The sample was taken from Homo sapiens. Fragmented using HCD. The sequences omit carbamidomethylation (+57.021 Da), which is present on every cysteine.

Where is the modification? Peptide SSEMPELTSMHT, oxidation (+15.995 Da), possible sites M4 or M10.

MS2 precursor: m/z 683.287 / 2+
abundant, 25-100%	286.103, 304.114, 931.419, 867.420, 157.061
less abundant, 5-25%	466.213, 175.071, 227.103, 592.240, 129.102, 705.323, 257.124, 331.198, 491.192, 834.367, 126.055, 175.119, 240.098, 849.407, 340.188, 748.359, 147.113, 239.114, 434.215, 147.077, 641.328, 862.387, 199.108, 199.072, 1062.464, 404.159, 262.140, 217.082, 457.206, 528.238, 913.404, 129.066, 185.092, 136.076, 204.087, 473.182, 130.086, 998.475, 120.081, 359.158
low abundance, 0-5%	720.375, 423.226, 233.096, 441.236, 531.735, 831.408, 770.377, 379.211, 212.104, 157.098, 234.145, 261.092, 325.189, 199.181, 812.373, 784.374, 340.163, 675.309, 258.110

Checked against y8 2+ at 466.213, y5 at 592.240 and y8 at 931.419: M10 fits, no fit for M4. The modification sits at M10, so the peptide is SSEMPELTSM(ox)HT.

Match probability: 0.99
Peak annotations: 147.077 is a2; 157.061 is b2-H2O; 175.071 is b2; 199.072 is int(SE-H2O); 199.108 is int(PE-CO); 217.082 is int(SE); 227.103 is int(PE); 233.096 is int(EM-CO); 239.114 is y2-H2O; 257.124 is y2; 261.092 is int(EM); 286.103 is b3-H2O; 304.114 is b3; 340.163 is y3-CH4SO; 340.188 is int(PEL); 404.159 is y3; 434.215 is y8-CH4SO 2+; 441.236 is int(PELT); 457.206 is y8-H2O 2+; 466.213 is y8 2+; 473.182 is y4-H2O; 491.192 is y4; 528.238 is y5-CH4SO; 531.735 is y9 2+; 592.240 is y5; 641.328 is y6-CH4SO; 705.323 is y6; 834.367 is y7; 867.420 is y8-CH4SO; 913.404 is y8-H2O; 931.419 is y8; 1062.464 is y9